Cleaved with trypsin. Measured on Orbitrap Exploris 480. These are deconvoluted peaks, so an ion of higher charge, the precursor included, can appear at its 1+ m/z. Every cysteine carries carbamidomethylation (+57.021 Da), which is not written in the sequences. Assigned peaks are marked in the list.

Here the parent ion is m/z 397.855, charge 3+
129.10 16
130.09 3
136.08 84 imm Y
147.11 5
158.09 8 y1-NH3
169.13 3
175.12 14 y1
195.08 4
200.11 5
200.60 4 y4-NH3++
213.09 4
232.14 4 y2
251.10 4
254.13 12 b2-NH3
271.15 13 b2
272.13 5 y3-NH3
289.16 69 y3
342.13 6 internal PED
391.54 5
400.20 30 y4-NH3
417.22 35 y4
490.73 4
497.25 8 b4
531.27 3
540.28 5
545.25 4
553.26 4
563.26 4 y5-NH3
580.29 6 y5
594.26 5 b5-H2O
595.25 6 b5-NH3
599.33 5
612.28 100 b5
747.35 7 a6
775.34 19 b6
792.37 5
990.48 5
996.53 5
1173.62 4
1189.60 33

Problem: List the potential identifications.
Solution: NRPEDYQGGR (0.99)

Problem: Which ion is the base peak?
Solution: What appears at m/z 612.28 is b5, namely the first 5 residues (NRPED), charge 1+.

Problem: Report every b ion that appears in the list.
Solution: b2, b4, b5 and b6.

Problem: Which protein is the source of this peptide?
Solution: Protein disulfide-isomerase A6 (PDIA6, Q15084), residues 109 to 118.